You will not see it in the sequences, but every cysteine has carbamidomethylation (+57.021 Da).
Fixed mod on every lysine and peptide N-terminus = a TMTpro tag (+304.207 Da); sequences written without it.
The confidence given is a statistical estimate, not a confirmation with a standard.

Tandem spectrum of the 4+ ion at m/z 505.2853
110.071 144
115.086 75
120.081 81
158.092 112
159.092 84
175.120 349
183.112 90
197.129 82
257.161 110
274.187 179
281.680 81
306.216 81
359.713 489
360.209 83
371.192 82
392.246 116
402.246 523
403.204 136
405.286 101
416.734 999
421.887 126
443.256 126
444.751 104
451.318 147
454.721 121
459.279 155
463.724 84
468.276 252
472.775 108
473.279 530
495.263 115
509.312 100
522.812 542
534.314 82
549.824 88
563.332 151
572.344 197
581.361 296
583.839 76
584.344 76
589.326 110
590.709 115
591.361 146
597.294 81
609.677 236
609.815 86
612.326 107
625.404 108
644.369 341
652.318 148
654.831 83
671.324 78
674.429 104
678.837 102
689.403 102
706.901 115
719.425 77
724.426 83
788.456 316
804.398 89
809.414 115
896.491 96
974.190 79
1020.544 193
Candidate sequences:
* YIHNLVVACEIQVR 99%
Mods: only the fixed ones
Monoisotopic mass: 2017.1104 Da
Precursor error: +0.9 ppm
Share of listed intensity explained: 49%
Bond coverage: 12 of 13
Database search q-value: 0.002
Protein: Alpha-adducin (ADD1, P35611)
Position in protein: 317-330
Species: Homo sapiens
Observed mass: 2017.112 Da
Order taken from the database: E10-I11
Peak assignments: 110.071 -> immonium H, 158.092 -> y1-NH3, 175.120 -> y1, 257.161 -> y2-NH3, 274.187 -> y2, 359.713 -> b3²⁺, 371.192 -> int EIQ, 402.246 -> y3, 416.734 -> b4²⁺, 468.276 -> b1, 473.279 -> b5²⁺, 522.812 -> b6²⁺, 572.344 -> b7²⁺, 581.361 -> b2, 644.369 -> y5, 804.398 -> y6

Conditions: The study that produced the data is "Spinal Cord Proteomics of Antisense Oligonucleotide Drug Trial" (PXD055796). Sample species: Homo sapiens. Conditions of this sample: run type: fraction series; material: spinal cord tissue; extract: high-pH reversed-phase peptide fraction; fraction: 06. For digestion, trypsin was used. Precursors were fragmented using HCD; instrument: Orbitrap Astral.